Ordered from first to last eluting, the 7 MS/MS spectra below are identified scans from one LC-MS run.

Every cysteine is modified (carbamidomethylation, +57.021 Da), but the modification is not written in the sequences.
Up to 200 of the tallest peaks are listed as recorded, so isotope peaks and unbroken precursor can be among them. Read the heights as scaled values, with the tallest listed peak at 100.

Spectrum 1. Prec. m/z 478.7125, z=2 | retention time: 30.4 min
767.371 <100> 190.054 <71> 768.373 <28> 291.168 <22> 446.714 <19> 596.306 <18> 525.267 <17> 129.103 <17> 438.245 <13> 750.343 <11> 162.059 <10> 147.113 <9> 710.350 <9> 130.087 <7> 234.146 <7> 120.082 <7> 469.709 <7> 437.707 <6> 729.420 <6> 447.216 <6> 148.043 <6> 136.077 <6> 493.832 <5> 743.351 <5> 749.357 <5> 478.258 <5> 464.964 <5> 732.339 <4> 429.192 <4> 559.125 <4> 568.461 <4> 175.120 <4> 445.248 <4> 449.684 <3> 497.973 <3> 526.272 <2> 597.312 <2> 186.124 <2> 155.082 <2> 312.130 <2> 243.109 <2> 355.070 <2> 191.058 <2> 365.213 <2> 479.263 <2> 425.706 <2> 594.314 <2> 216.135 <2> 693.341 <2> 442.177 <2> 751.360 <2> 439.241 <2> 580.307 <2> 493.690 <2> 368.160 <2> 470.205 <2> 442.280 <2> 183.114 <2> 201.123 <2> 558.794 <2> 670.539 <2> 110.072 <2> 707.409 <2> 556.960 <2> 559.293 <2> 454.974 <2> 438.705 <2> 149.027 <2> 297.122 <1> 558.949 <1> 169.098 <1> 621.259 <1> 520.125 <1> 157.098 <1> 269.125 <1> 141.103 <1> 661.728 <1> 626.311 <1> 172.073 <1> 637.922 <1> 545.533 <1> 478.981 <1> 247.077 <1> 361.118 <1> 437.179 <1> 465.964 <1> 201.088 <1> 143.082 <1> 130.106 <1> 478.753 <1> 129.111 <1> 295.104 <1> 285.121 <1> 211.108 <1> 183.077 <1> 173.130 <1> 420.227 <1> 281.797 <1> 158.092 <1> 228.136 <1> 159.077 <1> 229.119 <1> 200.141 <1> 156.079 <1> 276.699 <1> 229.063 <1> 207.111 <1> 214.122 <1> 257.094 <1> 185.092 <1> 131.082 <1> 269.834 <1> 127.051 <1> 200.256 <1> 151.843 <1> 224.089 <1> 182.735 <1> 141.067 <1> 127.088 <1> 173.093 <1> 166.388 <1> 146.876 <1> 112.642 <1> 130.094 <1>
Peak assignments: 767.37 (y8), 190.05 (b1), 768.37 (y8 M+1), 291.17 (y3), 446.71 (p-CH4SO++), 596.31 (y6), 525.27 (y5), 129.10 (y1-H2O), 750.34 (y8-NH3), 162.06 (a1), 147.11 (y1), 710.35 (y7), 130.09 (y1-NH3), 234.15 (y2), 120.08 (imm(F)), 469.71 (p-H2O++), 447.22 (p-CH4SO++ M+1), 749.36 (y8-H2O), 526.27 (y5 M+1), 597.31 (y6 M+1), 243.11 (int. GNA), 191.06 (b1 M+1), 216.14 (y2-H2O), 368.16 (b4-CH4SO), 470.21 (p-NH3++), 297.12 (b3-CH4SO), 172.07 (int. GN), 247.08 (b2), 361.12 (b3), 211.11 (y4-NH3++), 183.08 (b2-CH4SO), 420.23 (y4-H2O), 159.08 (int. AS), 229.06 (b2-H2O), 131.08 (int. AS-CO), 141.07 (int. AS-H2O)
Peptide call: (ac)-M(ox)GNASFGSK (prob. 99%)
PTMs: acetylation on the N-terminus and oxidation on M1
Explained intensity: 69%

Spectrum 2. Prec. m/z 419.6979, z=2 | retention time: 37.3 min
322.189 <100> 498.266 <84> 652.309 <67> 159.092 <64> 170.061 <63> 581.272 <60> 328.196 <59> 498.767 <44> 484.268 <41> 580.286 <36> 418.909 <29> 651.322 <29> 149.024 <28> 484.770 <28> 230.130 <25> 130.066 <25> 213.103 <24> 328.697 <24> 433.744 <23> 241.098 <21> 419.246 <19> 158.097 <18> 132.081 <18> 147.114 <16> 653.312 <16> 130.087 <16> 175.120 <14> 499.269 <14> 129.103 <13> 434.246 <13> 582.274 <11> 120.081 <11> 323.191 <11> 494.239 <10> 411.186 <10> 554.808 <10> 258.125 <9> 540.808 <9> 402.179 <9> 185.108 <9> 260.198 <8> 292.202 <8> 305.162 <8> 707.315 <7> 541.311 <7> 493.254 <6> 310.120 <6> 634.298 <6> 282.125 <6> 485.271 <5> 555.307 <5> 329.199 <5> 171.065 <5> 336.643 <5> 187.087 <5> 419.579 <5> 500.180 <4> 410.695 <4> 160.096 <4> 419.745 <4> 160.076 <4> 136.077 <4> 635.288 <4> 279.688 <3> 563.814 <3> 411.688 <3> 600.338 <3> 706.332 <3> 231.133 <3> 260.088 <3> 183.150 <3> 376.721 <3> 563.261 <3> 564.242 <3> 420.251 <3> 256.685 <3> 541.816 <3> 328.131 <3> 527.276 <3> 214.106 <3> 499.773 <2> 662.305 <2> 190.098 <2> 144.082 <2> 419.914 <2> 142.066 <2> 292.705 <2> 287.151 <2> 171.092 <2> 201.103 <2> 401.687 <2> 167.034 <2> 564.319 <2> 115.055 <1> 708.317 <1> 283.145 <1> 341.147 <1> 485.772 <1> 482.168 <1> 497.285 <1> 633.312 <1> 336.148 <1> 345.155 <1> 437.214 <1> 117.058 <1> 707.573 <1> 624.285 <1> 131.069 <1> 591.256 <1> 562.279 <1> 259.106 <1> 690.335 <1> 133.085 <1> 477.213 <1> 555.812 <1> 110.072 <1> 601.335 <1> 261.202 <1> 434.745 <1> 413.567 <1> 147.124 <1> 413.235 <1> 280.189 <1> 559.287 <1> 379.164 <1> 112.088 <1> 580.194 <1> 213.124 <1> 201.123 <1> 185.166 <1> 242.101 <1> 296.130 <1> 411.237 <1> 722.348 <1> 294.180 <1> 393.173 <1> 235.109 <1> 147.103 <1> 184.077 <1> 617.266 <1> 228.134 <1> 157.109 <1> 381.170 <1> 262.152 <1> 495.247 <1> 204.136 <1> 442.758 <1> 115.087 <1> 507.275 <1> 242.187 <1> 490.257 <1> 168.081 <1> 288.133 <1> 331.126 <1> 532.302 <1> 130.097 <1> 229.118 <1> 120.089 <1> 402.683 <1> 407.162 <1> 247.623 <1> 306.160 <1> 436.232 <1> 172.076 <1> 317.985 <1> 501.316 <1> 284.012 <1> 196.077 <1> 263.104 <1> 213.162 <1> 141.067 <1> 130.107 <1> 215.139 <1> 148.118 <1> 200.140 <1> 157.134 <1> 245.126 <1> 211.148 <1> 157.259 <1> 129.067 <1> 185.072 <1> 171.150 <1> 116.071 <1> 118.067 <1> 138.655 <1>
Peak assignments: 322.19 (y2), 652.31 (y6), 159.09 (imm(W)), 581.27 (y5), 230.13 (a2), 653.31 (y6 M+1), 175.12 (y1), 582.27 (y5 M+1), 120.08 (imm(F)), 323.19 (y2 M+1), 494.24 (y4), 411.19 (p-NH3++), 258.13 (b2), 402.18 (b4), 305.16 (y2-NH3), 634.30 (y6-H2O), 500.18 (b5-NH3), 410.70 (p-H2O++), 160.10 (imm(W) M+1), 635.29 (y6-NH3), 411.69 (p-NH3++ M+1), 231.13 (a2 M+1), 260.09 (int. SGN(deam)), 563.26 (y5-H2O), 564.24 (y5-NH3), 345.16 (b3), 437.21 (y3), 477.21 (y4-NH3), 112.09 (imm(R-NH3)), 157.11 (y1-H2O), 495.25 (y4 M+1), 331.13 (int. ASGN(deam)), 247.62 (y4++)
Peptide call: WASGN(deam)FR (prob. 99%)
PTMs: deamidation on N5
Explained intensity: 33%

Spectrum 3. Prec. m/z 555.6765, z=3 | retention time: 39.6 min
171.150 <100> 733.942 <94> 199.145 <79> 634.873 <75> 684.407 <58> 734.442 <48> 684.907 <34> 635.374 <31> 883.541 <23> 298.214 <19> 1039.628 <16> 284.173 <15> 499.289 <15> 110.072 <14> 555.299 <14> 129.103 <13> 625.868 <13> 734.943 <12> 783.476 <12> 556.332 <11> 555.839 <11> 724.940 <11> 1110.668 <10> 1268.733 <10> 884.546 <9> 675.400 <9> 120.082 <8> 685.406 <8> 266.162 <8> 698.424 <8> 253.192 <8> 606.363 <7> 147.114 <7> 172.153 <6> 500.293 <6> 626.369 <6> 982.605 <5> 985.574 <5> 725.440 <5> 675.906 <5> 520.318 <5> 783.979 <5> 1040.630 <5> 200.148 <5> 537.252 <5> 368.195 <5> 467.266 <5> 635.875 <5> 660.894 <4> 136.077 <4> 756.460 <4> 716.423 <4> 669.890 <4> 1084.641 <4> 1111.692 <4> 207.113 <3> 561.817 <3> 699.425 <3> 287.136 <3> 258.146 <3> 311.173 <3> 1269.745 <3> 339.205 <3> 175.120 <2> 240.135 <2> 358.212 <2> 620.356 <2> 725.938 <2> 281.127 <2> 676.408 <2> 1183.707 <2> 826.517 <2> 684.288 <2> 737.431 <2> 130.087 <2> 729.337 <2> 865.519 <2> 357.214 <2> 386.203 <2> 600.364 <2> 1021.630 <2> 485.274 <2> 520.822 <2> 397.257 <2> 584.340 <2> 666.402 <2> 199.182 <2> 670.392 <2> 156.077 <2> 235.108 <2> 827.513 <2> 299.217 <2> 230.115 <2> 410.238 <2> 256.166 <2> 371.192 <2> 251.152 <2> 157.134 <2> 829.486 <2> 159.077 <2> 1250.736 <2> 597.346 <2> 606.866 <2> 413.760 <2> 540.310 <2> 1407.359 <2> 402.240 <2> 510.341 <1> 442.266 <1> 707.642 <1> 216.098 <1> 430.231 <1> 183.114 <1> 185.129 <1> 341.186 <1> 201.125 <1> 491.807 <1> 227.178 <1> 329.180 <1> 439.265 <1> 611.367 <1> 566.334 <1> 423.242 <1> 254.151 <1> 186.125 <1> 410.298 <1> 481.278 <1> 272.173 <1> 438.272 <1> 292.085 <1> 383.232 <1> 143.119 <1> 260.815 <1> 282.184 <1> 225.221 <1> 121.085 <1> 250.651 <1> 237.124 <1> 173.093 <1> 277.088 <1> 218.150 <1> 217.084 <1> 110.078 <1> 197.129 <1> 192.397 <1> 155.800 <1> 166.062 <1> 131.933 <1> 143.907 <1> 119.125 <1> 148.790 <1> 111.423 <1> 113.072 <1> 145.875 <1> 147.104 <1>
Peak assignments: 171.15 (a2), 733.94 (y15++), 199.15 (b2), 684.41 (y14++), 734.44 (y15++ M+1), 684.91 (y14++ M+1), 883.54 (y8), 298.21 (b3), 1039.63 (y10), 284.17 (y2), 110.07 (imm(H)), 129.10 (y1-H2O), 734.94 (y15++ M+2), 783.48 (y16++), 724.94 (y15-H2O++), 1110.67 (y11), 1268.73 (y13), 884.55 (y8 M+1), 675.40 (y14-H2O++), 685.41 (y14++ M+2), 266.16 (y2-H2O), 698.42 (y6), 606.36 (y12++), 147.11 (y1), 172.15 (a2 M+1), 982.61 (y9), 725.44 (y15-H2O++ M+1), 675.91 (y14-H2O++ M+1), 520.32 (y10++), 783.98 (y16++ M+1), 1040.63 (y10 M+1), 200.15 (b2 M+1), 699.43 (y6 M+1), 287.14 (int. GTAG), 258.15 (int. VGT), 1269.75 (y13 M+1), 240.14 (int. VGT-H2O), 725.94 (y15-H2O++ M+2), 676.41 (y14-H2O++ M+2), 826.52 (y7), 130.09 (y1-NH3), 865.52 (y8-H2O), 357.21 (int. VVGT), 520.82 (y10++ M+1), 397.26 (y3), 199.18 (int. LL-CO), 827.51 (y7 M+1), 299.22 (b3 M+1), 230.12 (int. GTA), 256.17 (int. VVG), 251.15 (int. LH), 159.08 (int. GT), 606.87 (y12++ M+1), 413.76 (y7++), 510.34 (y4), 491.81 (y9++), 227.18 (int. LL), 329.18 (int. VGTA), 186.13 (int. GK), 173.09 (int. TA)
Peptide call: VVVVGTAGVGKSTLLHK (prob. 99%)
PTMs: none
Explained intensity: 67%

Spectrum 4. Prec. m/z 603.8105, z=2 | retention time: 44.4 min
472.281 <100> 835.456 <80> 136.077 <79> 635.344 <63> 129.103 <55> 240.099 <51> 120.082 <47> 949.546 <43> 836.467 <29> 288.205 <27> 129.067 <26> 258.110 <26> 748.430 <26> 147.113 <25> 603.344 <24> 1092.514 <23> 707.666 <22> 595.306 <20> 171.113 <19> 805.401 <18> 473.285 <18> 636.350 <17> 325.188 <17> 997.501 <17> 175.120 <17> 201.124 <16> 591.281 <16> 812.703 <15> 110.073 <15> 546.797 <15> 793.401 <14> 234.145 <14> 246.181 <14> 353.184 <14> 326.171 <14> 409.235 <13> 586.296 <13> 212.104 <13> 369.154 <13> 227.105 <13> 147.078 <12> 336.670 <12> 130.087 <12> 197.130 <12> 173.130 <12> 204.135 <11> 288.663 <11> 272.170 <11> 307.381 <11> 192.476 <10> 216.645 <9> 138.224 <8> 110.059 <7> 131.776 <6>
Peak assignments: 472.28 (y4), 835.46 (y7), 136.08 (imm(Y)), 635.34 (y5), 129.10 (y1-H2O), 240.10 (b2-H2O), 258.11 (b2), 748.43 (y6), 147.11 (y1), 473.29 (y4 M+1), 636.35 (y5 M+1), 201.12 (int. IS), 246.18 (y2), 353.18 (b3-H2O), 326.17 (int. PEV), 409.24 (y7-H2O++), 227.11 (int. PE), 130.09 (y1-NH3), 173.13 (int. IS-CO)
Peptide call: EQISLYPEVK picked at isotope +1 (prob. 90%)
PTMs: none
Explained intensity: 52%

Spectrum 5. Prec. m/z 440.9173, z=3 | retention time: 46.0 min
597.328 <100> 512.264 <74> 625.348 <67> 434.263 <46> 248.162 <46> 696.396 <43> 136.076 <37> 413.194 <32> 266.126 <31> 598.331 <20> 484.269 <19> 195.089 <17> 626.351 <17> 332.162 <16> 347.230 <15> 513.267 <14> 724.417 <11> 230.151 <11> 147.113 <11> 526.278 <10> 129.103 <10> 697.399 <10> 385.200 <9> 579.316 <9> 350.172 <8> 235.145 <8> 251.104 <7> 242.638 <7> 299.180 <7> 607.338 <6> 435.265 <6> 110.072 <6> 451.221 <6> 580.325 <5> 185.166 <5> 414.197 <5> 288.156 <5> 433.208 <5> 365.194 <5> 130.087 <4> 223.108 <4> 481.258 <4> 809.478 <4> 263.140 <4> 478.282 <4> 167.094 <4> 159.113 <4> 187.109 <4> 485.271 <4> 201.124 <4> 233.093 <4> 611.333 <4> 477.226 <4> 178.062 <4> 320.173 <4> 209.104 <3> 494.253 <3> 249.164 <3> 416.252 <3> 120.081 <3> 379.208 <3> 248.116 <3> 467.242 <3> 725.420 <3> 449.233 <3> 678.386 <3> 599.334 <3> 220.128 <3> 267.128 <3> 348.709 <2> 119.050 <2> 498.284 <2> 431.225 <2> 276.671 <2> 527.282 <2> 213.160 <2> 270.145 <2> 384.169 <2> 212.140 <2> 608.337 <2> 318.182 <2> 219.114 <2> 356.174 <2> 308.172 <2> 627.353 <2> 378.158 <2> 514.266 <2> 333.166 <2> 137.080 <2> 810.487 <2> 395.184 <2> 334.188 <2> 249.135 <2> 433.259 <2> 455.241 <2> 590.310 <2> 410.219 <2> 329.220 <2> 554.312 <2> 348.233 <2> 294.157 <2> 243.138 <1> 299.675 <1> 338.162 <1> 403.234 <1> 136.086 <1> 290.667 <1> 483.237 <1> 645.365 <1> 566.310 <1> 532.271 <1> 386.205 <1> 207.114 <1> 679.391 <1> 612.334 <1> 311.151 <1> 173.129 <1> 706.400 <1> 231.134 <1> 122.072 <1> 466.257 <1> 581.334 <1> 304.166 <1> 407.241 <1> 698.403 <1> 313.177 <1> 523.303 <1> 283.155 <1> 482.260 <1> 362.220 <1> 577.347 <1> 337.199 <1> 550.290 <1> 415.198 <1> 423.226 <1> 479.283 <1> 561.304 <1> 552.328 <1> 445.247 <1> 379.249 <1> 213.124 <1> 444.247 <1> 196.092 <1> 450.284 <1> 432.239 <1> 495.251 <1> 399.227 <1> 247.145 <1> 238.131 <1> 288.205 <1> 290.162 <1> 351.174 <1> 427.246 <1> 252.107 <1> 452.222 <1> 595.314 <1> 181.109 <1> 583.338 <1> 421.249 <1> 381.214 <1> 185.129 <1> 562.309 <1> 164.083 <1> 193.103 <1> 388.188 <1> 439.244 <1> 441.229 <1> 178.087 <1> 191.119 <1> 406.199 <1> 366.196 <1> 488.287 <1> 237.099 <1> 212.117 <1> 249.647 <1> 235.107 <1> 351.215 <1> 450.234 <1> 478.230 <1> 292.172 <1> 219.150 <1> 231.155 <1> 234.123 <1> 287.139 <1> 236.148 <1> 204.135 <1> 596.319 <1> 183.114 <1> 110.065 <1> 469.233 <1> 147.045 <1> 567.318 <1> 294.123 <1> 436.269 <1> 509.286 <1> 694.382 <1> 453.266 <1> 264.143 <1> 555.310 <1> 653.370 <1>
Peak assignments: 597.33 (y5), 512.26 (b5), 625.35 (b6), 434.26 (y4), 248.16 (y2), 696.40 (y6), 136.08 (imm(Y)), 413.19 (b4), 266.13 (b3), 598.33 (y5 M+1), 484.27 (a5), 195.09 (b2), 626.35 (b6 M+1), 332.16 (int. VYS-H2O), 347.23 (y3), 513.27 (b5 M+1), 724.42 (b7), 230.15 (y2-H2O), 147.11 (y1), 129.10 (y1-H2O), 697.40 (y6 M+1), 385.20 (a4), 579.32 (y5-H2O), 350.17 (int. VYS), 235.15 (int. VY-CO), 251.10 (int. YS), 607.34 (b6-H2O), 435.27 (y4 M+1), 110.07 (imm(H)), 451.22 (int. YSVT), 185.17 (int. VL-CO), 414.20 (b4 M+1), 288.16 (int. SVT), 130.09 (y1-NH3), 223.11 (int. YS-CO), 809.48 (y7), 263.14 (int. VY), 167.09 (a2), 159.11 (int. SV-CO), 187.11 (int. SV), 485.27 (a5 M+1), 201.12 (int. VT), 233.09 (int. YS-H2O), 209.10 (int. HA), 494.25 (b5-H2O), 249.16 (y2 M+1), 416.25 (y4-H2O), 120.08 (imm(F)), 248.12 (b3-H2O), 725.42 (b7 M+1), 678.39 (y6-H2O), 599.33 (y5 M+2), 267.13 (b3 M+1), 213.16 (int. VL), 270.15 (int. SVT-H2O), 608.34 (b6-H2O M+1), 318.18 (int. AFV), 219.11 (int. AF), 356.17 (int. HAF), 627.35 (b6 M+2), 514.27 (b5 M+2), 333.17 (int. VYS-H2O M+1), 137.08 (imm(Y) M+1), 810.49 (y7 M+1), 395.18 (b4-H2O), 455.24 (int. HAFV), 329.22 (y3-H2O), 348.23 (y3 M+1), 386.21 (a4 M+1), 679.39 (y6-H2O M+1), 173.13 (int. VT-CO), 706.40 (b7-H2O), 231.13 (y2-NH3), 698.40 (y6 M+2), 313.18 (b6++), 415.20 (b4 M+2), 444.25 (b8++), 196.09 (b2 M+1), 247.15 (int. FV), 238.13 (a3), 290.16 (y5-H2O++), 351.17 (int. VYS M+1), 252.11 (int. YS M+1), 452.22 (int. YSVT M+1), 181.11 (int. HA-CO), 191.12 (int. AF-CO), 219.15 (int. FV-CO), 231.16 (y2-H2O M+1), 236.15 (int. VY-CO M+1), 183.11 (int. VT-H2O), 436.27 (y4 M+2), 264.14 (int. VY M+1)
Peptide call: GHAFVLVYSVTK (prob. 99%)
PTMs: none
Explained intensity: 84%

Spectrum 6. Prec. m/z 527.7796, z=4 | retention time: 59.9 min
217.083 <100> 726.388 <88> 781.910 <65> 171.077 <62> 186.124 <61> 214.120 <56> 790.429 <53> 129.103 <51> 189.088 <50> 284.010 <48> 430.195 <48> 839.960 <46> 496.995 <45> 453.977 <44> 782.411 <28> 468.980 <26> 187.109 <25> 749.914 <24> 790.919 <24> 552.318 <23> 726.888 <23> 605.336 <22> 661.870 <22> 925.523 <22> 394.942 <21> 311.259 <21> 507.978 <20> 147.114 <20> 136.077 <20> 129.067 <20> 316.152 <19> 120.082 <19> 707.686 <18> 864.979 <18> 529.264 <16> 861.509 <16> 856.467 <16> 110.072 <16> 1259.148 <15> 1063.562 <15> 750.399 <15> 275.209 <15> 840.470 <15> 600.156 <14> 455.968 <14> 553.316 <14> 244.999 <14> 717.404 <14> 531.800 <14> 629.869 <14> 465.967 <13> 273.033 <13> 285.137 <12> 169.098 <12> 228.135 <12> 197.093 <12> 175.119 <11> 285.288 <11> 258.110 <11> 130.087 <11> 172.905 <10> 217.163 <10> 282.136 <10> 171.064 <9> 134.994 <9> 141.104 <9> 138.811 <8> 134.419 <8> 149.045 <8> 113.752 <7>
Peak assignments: 217.08 (b2), 726.39 (y11++), 781.91 (y12-NH3++), 186.12 (int. VN-CO), 214.12 (int. VN), 790.43 (y12++), 129.10 (y1-H2O), 189.09 (a2), 430.20 (b4), 839.96 (y13++), 782.41 (y12-NH3++ M+1), 552.32 (y4), 726.89 (y11++ M+1), 605.34 (y9++), 661.87 (y10++), 925.52 (y7), 147.11 (y1), 136.08 (imm(Y)), 316.15 (b3), 120.08 (imm(F)), 110.07 (imm(H)), 275.21 (y2), 840.47 (y13++ M+1), 531.80 (y8++), 629.87 (y10-CH4SO++), 285.14 (int. FH), 228.14 (int. VQ), 258.11 (int. QE), 130.09 (y1-NH3)
Peptide call: TDVNVQELFHM(ox)LLNYKK (prob. 99%)
PTMs: oxidation on M11
Explained intensity: 56%

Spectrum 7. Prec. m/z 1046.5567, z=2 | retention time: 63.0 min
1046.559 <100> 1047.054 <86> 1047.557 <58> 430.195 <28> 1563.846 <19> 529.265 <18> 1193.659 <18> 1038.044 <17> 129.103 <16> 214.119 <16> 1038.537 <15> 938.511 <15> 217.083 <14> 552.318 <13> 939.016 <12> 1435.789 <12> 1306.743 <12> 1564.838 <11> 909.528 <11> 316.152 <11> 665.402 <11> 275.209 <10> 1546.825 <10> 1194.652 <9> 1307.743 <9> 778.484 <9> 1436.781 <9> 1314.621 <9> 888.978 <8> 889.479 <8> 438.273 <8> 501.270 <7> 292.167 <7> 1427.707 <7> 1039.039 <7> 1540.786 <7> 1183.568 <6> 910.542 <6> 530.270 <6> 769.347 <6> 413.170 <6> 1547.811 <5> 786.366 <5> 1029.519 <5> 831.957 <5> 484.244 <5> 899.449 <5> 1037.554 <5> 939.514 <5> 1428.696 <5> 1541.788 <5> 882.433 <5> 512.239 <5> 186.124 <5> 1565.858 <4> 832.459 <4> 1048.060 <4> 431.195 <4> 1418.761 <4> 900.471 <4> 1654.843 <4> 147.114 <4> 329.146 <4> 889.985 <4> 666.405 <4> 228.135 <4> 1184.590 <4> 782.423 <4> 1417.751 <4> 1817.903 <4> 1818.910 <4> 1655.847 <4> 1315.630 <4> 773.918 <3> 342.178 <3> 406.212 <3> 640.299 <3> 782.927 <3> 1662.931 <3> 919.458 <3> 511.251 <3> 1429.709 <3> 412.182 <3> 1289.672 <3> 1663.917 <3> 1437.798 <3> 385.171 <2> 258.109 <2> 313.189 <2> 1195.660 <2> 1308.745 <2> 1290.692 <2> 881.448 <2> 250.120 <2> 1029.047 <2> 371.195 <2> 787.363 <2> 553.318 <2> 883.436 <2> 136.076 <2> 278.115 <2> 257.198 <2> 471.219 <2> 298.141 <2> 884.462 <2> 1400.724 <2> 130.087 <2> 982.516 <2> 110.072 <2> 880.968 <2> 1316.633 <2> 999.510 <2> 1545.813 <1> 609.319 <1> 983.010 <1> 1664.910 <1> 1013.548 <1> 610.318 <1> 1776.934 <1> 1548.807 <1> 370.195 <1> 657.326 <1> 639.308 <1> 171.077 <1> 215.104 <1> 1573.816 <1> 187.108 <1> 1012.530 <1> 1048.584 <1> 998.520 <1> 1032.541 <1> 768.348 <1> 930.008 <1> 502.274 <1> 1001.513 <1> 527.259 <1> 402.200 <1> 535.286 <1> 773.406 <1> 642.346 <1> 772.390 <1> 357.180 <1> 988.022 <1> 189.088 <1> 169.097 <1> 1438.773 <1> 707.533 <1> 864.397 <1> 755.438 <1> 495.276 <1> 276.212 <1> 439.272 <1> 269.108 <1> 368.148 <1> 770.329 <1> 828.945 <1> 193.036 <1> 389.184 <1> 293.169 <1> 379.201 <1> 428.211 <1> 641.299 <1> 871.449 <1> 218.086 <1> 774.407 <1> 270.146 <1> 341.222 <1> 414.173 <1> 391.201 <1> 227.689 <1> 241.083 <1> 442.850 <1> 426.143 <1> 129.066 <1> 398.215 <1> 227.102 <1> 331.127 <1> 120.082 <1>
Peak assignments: 1046.56 (p++), 1047.05 (p++ M+1), 1047.56 (p++ M+2), 430.20 (b4), 1563.85 (y12), 529.27 (b5), 1193.66 (y9), 1038.04 (p-NH3++), 129.10 (y1-H2O), 214.12 (int. VN), 1038.54 (p-NH3++ M+1), 938.51 (y15++), 217.08 (b2), 552.32 (y4), 939.02 (y15++ M+1), 1435.79 (y11), 1306.74 (y10), 1564.84 (y12 M+1), 909.53 (y7), 316.15 (b3), 665.40 (y5), 275.21 (y2), 1546.83 (y12-NH3), 1194.65 (y9 M+1), 1307.74 (y10 M+1), 778.48 (y6), 1436.78 (y11 M+1), 1314.62 (b11), 888.98 (y14++), 889.48 (y14++ M+1), 438.27 (y3), 501.27 (a5), 292.17 (int. YK), 1427.71 (b12), 1039.04 (p-NH3++ M+2), 1540.79 (b13), 1183.57 (b10), 530.27 (b5 M+1), 769.35 (b7-NH3), 413.17 (b4-NH3), 786.37 (b7), 831.96 (y13++), 899.45 (b8), 1037.55 (p-H2O++), 939.51 (y15++ M+2), 1541.79 (b13 M+1), 882.43 (b8-NH3), 512.24 (b5-NH3), 186.12 (int. VN-CO), 832.46 (y13++ M+1), 1048.06 (p++ M+3), 431.20 (b4 M+1), 1418.76 (y11-NH3), 1654.84 (b14), 147.11 (y1), 329.15 (int. DVN), 889.99 (y14++ M+2), 666.41 (y5 M+1), 228.14 (int. VQ), 782.42 (y12++), 1817.90 (b15), 1818.91 (b15 M+1), 1655.85 (b14 M+1), 1315.63 (b11 M+1), 773.92 (y12-NH3++), 342.18 (int. NVQ), 406.21 (int. NYK), 640.30 (b6-NH3), 782.93 (y12++ M+1), 1662.93 (y13), 511.25 (b5-H2O), 412.18 (b4-H2O), 258.11 (int. QE), 313.19 (int. VNV), 1195.66 (y9 M+2), 1308.75 (y10 M+2), 881.45 (b8-H2O), 250.12 (int. NY-CO), 371.20 (int. QEL), 787.36 (b7 M+1), 553.32 (y4 M+1), 883.44 (b8-NH3 M+1), 136.08 (imm(Y)), 278.12 (int. NY), 257.20 (y2-H2O), 471.22 (int. NVQE), 298.14 (b3-H2O), 130.09 (y1-NH3), 110.07 (imm(H)), 1316.63 (b11 M+2), 1545.81 (y12-H2O), 1776.93 (y14), 657.33 (b6), 639.31 (b6-H2O), 215.10 (int. DV), 187.11 (int. DV-CO), 768.35 (b7-H2O), 930.01 (y15-NH3++), 502.27 (a5 M+1), 402.20 (a4), 535.29 (y4-NH3), 357.18 (int. VQE), 189.09 (a2), 495.28 (int. HMLL), 276.21 (y2 M+1), 439.27 (y3 M+1), 269.11 (int. HM), 293.17 (int. YK M+1), 641.30 (b6-NH3 M+1), 218.09 (b2 M+1), 341.22 (int. LLN), 414.17 (b4-NH3 M+1), 391.20 (int. LNY), 120.08 (imm(F))
Peptide call: TDVNVQELFHMLLNYKK (prob. 99%)
PTMs: none
Explained intensity: 88%

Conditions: This sample is of Homo sapiens origin. Protease used: trypsin. MS2 fragmentation method: HCD.